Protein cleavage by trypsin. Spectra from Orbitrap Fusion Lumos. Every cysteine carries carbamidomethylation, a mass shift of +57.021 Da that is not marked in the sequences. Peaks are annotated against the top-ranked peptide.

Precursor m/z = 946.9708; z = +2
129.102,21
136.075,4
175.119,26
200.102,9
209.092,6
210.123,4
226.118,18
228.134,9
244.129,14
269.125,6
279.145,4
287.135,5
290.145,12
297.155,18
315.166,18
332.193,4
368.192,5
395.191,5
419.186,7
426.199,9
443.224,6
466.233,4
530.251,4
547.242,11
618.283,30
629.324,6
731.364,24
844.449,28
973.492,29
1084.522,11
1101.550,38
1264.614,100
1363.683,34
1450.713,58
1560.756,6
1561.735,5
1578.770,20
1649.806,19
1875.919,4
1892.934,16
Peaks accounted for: 175.119 [y1+ +R]; 290.145 [y2+ +D]; 419.186 [y3+ +E]; 547.242 [y4+ +Q]; 618.283 [y5+ +A]; 731.364 [y6+ +L]; 844.449 [y7+ +L]; 973.492 [y8+ +E]; 1101.550 [y9+ +Q]; 1264.614 [y10+ +Y]; 1363.683 [y11+ +V]; 1450.713 [y12+ +S]; 1578.770 [y13+ +Q]; 1649.806 [y14+ +A]; 244.129 [b2+ +DK]; 315.166 [b3+ +A]; 443.224 [b4+ +Q]; 530.251 [b5+ +S]; 629.324 [b6+ +V]; 1084.522 [y9-NH3+]; 1560.756 [y13-H2O+]; 1561.735 [y13-NH3+]; 226.118 [b2-H2O+]; 297.155 [b3-H2O+]; 426.199 [b4-NH3+]; 1892.934 [precursor+]; 200.102 [internal AQ]; 269.125 [internal AQS-H2O]; 287.135 [internal AQS]; 136.075 [imm(Y)]
First choice: DKAQSVYQELLAQEDR - confident
PTMs: none | Chemical formula: C80H129N23O30 | Theoretical neutral mass: 1891.9276 Da | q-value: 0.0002 | Measured neutral mass: 1891.927 Da | Order not fixed by the main ion series: D1-K2